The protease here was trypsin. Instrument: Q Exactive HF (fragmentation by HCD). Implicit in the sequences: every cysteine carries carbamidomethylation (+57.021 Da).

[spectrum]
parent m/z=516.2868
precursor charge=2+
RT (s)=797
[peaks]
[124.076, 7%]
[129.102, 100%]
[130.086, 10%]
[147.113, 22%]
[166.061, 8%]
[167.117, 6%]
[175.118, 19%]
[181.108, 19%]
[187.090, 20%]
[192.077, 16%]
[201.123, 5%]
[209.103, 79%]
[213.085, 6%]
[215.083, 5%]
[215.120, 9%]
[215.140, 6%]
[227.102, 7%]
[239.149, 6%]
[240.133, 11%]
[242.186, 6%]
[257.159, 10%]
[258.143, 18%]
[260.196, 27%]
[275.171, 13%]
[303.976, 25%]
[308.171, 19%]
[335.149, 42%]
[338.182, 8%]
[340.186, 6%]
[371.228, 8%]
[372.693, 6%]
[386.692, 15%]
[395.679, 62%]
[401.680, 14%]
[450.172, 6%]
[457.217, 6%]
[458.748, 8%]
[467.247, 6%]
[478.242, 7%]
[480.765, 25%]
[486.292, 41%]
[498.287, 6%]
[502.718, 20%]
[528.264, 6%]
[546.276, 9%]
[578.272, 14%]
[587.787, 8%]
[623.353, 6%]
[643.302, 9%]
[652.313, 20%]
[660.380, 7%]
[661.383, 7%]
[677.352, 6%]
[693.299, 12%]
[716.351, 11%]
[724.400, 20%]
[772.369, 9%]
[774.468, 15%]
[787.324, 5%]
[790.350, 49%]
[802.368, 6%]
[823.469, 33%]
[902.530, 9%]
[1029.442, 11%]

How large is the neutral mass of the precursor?
By the relation M = (m/z − 1.00728) × 2, M is 1030.559 Da.

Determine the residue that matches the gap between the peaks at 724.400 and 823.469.
The match is valine (V): gap 99.069, residue mass 99.068.

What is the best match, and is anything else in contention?
AHVTHPELK
Est. probability: 99%

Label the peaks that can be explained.
y1-H2O	129.102
b2	209.103
y4	486.292
y7	823.469
y2	260.196
y8^2	480.765
y1	147.113
y6	724.400
b3	308.171
a2	181.108
b7^2	386.692
y1-NH3	130.086
b5	546.276
b7	772.369
y3-H2O	371.228
internal HVT	338.182
b5-H2O	528.264
internal PEL	340.186
y5	623.353
y2-H2O	242.186

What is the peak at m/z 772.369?
The peak at m/z 772.369 belongs to b7, i.e. the first 7 residues (AHVTHPE), charge 1+.

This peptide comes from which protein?
Ribosome biogenesis protein NSA2 homolog (NSA2, O95478), residues 181 to 189.